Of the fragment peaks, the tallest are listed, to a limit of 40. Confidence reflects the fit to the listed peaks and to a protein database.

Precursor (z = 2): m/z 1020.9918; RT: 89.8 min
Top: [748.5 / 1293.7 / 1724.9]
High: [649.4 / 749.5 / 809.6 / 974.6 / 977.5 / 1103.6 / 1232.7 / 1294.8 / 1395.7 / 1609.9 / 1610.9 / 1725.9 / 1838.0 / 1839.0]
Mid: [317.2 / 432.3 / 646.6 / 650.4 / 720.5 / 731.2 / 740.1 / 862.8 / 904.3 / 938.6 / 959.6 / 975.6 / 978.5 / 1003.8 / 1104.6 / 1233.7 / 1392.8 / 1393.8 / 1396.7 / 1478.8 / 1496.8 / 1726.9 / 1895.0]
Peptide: SFREEVPEEEYTIDIGK
Match confidence: 0.99
Modified residues: none; Error: +0.1 ppm; Matched intensity: 94%; Backbone bonds with an ion: 13 of 16; Neutral mass: 2039.969 Da; Residues the ladder does not order: R3-E5, P7-E8
Assigned peaks:
y3 317.2
y4 432.3
y6 646.6
b5 649.4
b5 iso1 650.4
a6 720.5
b12-H2O^2+ 740.1
b6 748.5
b6 iso1 749.5
y7 809.6
y15^2+ 904.3
y8 938.6
b8 974.6
b8 iso1 975.6
y16^2+ 977.5
b9 1103.6
b9 iso1 1104.6
b10 1232.7
b10 iso1 1233.7
y11 1293.7
y11 iso1 1294.8
y12 1392.8
y12 iso1 1393.8
b11 1395.7
b11 iso1 1396.7
b12-H2O 1478.8
b12 1496.8
b13 1609.9
b13 iso1 1610.9
b14 1724.9
b14 iso1 1725.9
b15 1838.0
b15 iso1 1839.0
b16 1895.0

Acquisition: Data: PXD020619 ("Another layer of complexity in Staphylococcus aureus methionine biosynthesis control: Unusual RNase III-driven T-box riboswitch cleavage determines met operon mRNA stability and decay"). The sample was sourced from Staphylococcus aureus subsp. aureus str. Newman. Protease: trypsin. Fragmentation type: CID. Fragments were measured at unit resolution, so match them within 0.5 m/z.